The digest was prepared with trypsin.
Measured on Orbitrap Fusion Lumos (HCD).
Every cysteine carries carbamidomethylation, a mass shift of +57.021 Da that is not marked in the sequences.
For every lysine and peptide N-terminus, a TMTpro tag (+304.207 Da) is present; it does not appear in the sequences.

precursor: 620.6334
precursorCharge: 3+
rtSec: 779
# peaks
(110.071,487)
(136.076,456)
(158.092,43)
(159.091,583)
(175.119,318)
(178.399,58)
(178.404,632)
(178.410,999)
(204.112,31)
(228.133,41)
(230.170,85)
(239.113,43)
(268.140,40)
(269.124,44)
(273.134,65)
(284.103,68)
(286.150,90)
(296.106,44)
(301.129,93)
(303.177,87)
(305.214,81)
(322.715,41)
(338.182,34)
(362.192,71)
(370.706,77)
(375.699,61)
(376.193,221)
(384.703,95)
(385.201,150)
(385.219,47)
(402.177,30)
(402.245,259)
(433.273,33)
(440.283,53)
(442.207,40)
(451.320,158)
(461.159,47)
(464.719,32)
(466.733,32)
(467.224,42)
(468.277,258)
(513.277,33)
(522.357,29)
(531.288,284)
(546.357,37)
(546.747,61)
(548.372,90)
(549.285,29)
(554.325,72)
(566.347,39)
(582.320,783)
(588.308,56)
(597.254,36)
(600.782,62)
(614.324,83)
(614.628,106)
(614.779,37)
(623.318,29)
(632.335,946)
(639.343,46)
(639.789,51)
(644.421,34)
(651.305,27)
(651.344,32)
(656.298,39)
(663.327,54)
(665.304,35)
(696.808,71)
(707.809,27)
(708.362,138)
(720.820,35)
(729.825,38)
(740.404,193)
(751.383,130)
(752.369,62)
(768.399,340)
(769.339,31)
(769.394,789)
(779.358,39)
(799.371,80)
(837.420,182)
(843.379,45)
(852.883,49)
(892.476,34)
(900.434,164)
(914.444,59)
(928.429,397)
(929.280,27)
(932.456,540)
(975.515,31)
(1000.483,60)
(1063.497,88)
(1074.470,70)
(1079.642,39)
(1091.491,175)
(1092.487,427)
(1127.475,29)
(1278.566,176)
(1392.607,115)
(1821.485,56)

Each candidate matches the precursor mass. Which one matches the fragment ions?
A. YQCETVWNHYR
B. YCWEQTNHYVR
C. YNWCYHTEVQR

Answer: C, YNWCYHTEVQR. Count of matched b and y ions: 6 for A, 5 for B and 25 for C.

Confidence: confident
Interpreted peaks: Imm-H (110.071) | Imm-Y (136.076) | y1-NH3 (158.092) | Imm-W (159.091) | y1 (175.119) | internal-VQ (228.133) | internal-HT (239.113) | internal-NW-CO (273.134) | y2-NH3 (286.150) | internal-NW (301.129) | y2 (303.177) | tag ion (305.214) | y6-H2O++ (376.193) | y6++ (385.201) | y3-NH3 (385.219) | internal-YHT (402.177) | y3 (402.245) | a1 (440.283) | internal-NWC (461.159) | y7++ (466.733) | internal-HTEV (467.224) | b1 (468.277) | y4-H2O (513.277) | y4 (531.288) | y8++ (546.747) | a2 (554.325) | b2 (582.320) | y5-H2O (614.324) | precursor-H2O+++ (614.628) | b6++ (614.779) | y5 (632.335) | y9++ (639.789) | b7-H2O++ (656.298) | b7++ (665.304) | y10++ (696.808) | b8-H2O++ (720.820) | b8++ (729.825) | a3 (740.404) | y6-NH3 (752.369) | b3 (768.399) | y6 (769.394) | b9++ (779.358) | b10++ (843.379) | a4 (900.434) | y7-H2O (914.444) | b4 (928.429) | y7 (932.456) | a5 (1063.497) | b5-NH3 (1074.470) | b5 (1091.491) | y8 (1092.487) | y9 (1278.566) | y10 (1392.607)